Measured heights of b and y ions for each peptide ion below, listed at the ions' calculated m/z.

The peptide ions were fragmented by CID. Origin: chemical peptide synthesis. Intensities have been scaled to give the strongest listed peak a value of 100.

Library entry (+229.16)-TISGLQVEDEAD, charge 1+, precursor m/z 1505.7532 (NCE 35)
444.302, 4 b2
531.334, 7 b3
588.355, 13 b4
701.440, 23 b5
829.498, 53 b6
928.567, 36 b7
1057.609, 34 b8
1062.459, 1 y10
1172.636, 100 b9
1301.679, 63 b10
1372.716, 47 b11

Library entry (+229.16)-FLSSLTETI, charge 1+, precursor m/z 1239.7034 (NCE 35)
377.239, 7 b1
490.323, 15 b2
577.355, 20 b3
663.356, 2 y6
664.387, 27 b4
777.471, 46 b5
863.472, 1 y8
878.518, 46 b6
1007.561, 100 b7
1108.609, 83 b8

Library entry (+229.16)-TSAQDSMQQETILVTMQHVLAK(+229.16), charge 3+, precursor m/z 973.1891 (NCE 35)
376.276, 80 y1
447.313, 40 y2
489.287, 10 b3
528.315, 10 y7^2
560.397, 90 y3
617.346, 30 b4
659.465, 80 y4
732.373, 60 b5
741.457, 10 y11^2
791.981, 10 y12^2
796.524, 90 y5
819.405, 20 b6
924.583, 70 y6
950.445, 70 b7
1055.623, 40 y7
1078.504, 70 b8
1093.597, 40 y17^2
1130.051, 70 b18^2
1156.671, 90 y8
1179.585, 100 b19^2
1206.562, 20 b9
1236.127, 80 b20^2
1255.739, 50 y9
1271.646, 50 b21^2
1335.605, 20 b10
1368.823, 30 y10
1436.652, 10 b11
1549.737, 20 b12
1662.821, 10 b13
1761.889, 10 b14

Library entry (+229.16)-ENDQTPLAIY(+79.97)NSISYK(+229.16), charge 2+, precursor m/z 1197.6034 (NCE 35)
359.213, 4 b1
376.276, 15 y1
473.256, 8 b2
539.339, 15 y2
588.283, 100 b3
626.371, 32 y3
716.341, 30 b4
739.455, 9 y4
740.886, 3 y10^2
789.413, 14 y11^2
817.389, 58 b5
826.487, 15 y5
903.966, 2 y13^2
914.442, 3 b6
940.530, 14 y6
1027.526, 39 b7
1098.563, 38 b8
1183.560, 16 y7
1211.647, 23 b9
1296.644, 22 y8
1367.681, 43 y9
1454.677, 5 b10
1480.765, 12 y10
1568.719, 6 b11
1577.818, 76 y11
1655.752, 2 b12
1678.865, 14 y12
1768.836, 2 b13
1806.924, 2 y13
1855.868, 1 b14
1921.951, 5 y14

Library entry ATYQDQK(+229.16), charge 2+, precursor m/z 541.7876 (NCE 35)
173.092, 1 b2
336.155, 5 b3
374.214, 14 y4^2
376.276, 42 y1
455.745, 100 y5^2
464.214, 23 b4
504.334, 28 y2
506.269, 9 y6^2
579.241, 14 b5
619.361, 47 y3
707.299, 13 b6
747.420, 18 y4
910.483, 4 y5

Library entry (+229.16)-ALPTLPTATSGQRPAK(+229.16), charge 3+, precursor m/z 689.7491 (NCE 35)
272.686, 7 y3^2
301.207, 19 b1
376.276, 4 y1
414.291, 23 b2
414.766, 4 y5^2
447.313, 1 y2
537.317, 1 y8^2
544.366, 12 y3
572.835, 2 y9^2
612.392, 4 b4
623.359, 1 y10^2
671.886, 29 y11^2
725.476, 12 b5
728.428, 6 y12^2
762.441, 8 b13^2
778.952, 4 y13^2
827.478, 100 y14^2
828.525, 18 y5
846.486, 2 b15^2
884.020, 19 y15^2
885.547, 5 y6
923.576, 1 b7
972.579, 2 y7
1073.626, 2 y8
1095.661, 1 b9
1144.664, 1 y9
1342.764, 7 y11

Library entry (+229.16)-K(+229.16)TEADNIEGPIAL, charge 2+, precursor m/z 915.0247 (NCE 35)
413.276, 3 y4
470.297, 4 y5
559.316, 16 b6^2
587.428, 3 b1
599.340, 2 y6
615.858, 14 b7^2
680.380, 51 b8^2
688.476, 1 b2
708.890, 39 b9^2
757.417, 27 b10^2
813.959, 100 b11^2
817.518, 5 b3
826.467, 4 y8
849.477, 91 b12^2
888.555, 2 b4
1003.582, 24 b5
1117.625, 7 b6
1230.709, 20 b7
1359.752, 26 b8
1416.773, 14 b9

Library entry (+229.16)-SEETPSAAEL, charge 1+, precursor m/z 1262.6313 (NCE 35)
446.245, 13 b2
575.287, 39 b3
587.304, 6 y6
676.335, 75 b4
688.351, 2 y7
773.388, 2 b5
860.420, 21 b6
931.457, 49 b7
1002.494, 62 b8
1131.537, 100 b9

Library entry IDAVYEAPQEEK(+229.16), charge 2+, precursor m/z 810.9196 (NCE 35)
300.155, 3 b3
376.276, 8 y1
399.224, 5 b4
465.758, 2 y6^2
505.318, 7 y2
530.280, 3 y7^2
562.287, 8 b5
611.811, 9 y8^2
634.361, 4 y3
661.346, 4 y9^2
691.330, 16 b6
696.864, 5 y10^2
762.419, 48 y4
859.472, 100 y5
930.509, 46 y6
987.478, 3 b9
1059.552, 26 y7
1116.521, 4 b10
1222.615, 24 y8
1245.563, 6 b11
1392.721, 3 y10